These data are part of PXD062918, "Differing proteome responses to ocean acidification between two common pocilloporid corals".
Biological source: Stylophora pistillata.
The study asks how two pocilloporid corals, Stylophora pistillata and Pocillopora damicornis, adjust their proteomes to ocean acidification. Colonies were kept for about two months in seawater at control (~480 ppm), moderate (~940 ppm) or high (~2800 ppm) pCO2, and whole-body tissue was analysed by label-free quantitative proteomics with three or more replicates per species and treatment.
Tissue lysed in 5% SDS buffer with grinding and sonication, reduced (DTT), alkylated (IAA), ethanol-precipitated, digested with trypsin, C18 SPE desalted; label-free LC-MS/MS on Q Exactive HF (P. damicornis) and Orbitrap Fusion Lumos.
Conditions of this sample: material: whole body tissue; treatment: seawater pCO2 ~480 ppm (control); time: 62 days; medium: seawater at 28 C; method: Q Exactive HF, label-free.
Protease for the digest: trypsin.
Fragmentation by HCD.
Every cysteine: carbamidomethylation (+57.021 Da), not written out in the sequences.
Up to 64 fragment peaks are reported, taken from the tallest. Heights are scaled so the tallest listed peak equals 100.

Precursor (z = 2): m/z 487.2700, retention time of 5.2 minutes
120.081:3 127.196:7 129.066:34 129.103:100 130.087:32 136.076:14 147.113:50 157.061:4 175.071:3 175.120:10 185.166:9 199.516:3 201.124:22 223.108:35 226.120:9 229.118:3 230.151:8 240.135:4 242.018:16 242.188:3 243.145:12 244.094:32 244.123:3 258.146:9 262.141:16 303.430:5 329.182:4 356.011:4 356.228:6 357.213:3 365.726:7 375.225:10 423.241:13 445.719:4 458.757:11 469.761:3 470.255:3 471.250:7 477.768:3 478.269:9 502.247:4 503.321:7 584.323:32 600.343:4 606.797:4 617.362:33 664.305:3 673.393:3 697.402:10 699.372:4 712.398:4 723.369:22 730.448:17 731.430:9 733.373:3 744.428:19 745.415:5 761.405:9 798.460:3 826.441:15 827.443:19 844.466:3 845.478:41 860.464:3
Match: GADINKIDK
Confidence in the match: confident, 99%
Not ruled out: -
Formula: C41H72N12O15
Monoisotopic mass: 972.5240 Da
Explained intensity: 53%
Bond coverage: 8 of 8
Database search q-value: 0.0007
Source protein: Fibronectin type 3 and ankyrin repeat domains 1 protein (Fank1, A0A2B4RZD0)
Location: 268-276
Observed mass: 972.525 Da
Residues the ladder does not order: none
Explained peaks: 147.113 (y1) | 262.141 (y2) | 375.225 (y3) | 503.321 (y4) | 617.362 (y5) | 730.448 (y6) | 365.726 (y6 2+) | 845.478 (y7) | 423.241 (y7 2+) | 458.757 (y8 2+) | 129.066 (b2) | 244.094 (b3) | 712.398 (b7) | 129.103 (y1-H2O) | 130.087 (y1-NH3) | 357.213 (y3-H2O) | 600.343 (y5-NH3) | 478.269 (precursor-H2O 2+) | 356.228 (int INK)